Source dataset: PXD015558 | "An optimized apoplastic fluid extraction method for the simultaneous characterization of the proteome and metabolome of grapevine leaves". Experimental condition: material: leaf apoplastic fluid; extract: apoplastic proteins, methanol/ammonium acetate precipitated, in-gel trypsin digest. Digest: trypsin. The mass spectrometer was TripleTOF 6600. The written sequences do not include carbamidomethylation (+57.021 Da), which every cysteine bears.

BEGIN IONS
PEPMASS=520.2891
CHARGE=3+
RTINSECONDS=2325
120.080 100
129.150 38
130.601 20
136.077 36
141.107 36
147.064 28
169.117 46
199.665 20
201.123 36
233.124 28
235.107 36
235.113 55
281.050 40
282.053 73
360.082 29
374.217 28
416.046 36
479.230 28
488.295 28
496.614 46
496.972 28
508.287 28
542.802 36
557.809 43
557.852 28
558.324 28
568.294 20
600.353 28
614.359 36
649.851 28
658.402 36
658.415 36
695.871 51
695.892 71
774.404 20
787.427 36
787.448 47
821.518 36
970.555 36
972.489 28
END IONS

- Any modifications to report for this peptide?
  The answer is no.

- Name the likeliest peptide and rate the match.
  APYLVDIEAVQGKR, very strong, 99%

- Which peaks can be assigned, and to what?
  488.295: y4+; 658.402: y6+; 787.448: y7+; 508.287: y9++; 557.809: y10++; 614.359: y11++; 695.892: y12++; 496.614: y13+++; 136.077: Imm-Y